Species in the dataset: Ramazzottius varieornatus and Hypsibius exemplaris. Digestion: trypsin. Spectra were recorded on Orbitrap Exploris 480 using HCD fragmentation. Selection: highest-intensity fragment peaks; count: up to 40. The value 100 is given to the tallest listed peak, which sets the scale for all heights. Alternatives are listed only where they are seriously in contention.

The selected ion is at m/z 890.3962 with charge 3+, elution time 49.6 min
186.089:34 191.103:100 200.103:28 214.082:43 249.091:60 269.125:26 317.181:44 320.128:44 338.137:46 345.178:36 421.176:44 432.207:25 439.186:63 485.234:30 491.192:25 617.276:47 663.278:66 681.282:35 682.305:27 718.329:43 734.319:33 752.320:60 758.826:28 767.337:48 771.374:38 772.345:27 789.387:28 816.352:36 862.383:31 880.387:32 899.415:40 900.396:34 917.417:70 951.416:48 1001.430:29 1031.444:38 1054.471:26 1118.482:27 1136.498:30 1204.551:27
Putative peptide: SSGLSANTAQGTEGSNAGGAAQAGGQTM[Oxidation]TA, probability 0.90
Mods: oxidation on M28
Calculated monoisotopic mass: 2668.1631 Da
Cleavages seen: 14 of 29
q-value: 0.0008
From protein: Uncharacterized protein (RvY_14963-1, A0A1D1W1H0)
Position in protein: 81-110
Protein's organism: Ramazzottius varieornatus
Ions assigned: 186.089 is int(AN), 191.103 is y2, 200.103 is int(AQ), 214.082 is b3-H2O, 249.091 is int(TM[Oxidation]), 317.181 is a4, 320.128 is y3-H2O, 338.137 is y3, 345.178 is b4, 421.176 is y4-H2O, 432.207 is b5, 439.186 is y4, 485.234 is b6-H2O, 663.278 is y7-H2O, 681.282 is y7, 718.329 is b8, 734.319 is y8-H2O, 752.320 is y8, 771.374 is b9-H2O, 772.345 is b9-NH3, 789.387 is b9, 862.383 is y9-H2O, 880.387 is y9, 899.415 is b10-H2O, 900.396 is b10-NH3, 917.417 is b10, 951.416 is y10, 1118.482 is y13-H2O, 1136.498 is y13, 1204.551 is b13